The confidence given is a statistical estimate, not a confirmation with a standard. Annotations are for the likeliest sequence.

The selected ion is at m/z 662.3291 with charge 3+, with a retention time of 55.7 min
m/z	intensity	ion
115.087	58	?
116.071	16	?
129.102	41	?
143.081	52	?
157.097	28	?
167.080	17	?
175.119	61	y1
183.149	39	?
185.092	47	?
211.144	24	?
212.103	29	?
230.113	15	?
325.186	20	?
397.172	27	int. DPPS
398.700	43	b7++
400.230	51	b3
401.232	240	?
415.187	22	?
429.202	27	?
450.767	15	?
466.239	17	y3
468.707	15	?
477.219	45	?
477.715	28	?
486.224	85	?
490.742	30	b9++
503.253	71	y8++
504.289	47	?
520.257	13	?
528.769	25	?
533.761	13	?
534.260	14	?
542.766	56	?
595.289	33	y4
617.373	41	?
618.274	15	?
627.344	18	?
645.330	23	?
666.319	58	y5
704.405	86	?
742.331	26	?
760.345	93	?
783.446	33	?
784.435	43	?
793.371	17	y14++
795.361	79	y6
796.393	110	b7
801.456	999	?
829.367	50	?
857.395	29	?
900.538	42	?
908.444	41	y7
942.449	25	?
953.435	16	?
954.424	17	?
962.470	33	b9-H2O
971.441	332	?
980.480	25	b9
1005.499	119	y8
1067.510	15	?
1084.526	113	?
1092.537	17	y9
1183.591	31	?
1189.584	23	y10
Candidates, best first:
#1 KRDPPSDPSPLEAEYQR - 99%
Elemental formula: C85H133N25O30
Calculated monoisotopic mass: 1983.9650 Da
Precursor error: +0.2 ppm
Cleavages seen: 10 of 16
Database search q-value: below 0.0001
Protein match: Receptor-type tyrosine-protein phosphatase C (Ptprc, P06800)
Residues: 923-939
Probable co-eluting peptide: AASGTKEDPNLVPSISNKR (3+), giving b2 143.081, b3 230.113, y4 504.289, y5 617.373, y6 704.405, b8 760.345, y7 801.456, b9 857.395, b10 971.441, b11 1084.526, b12 1183.591

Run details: Taxonomy: Mus musculus. The sample: genotype: wild type; material: intestine; extract: integral membrane fraction (carbonate-extracted); time: adult. Enzyme used for proteolysis: trypsin.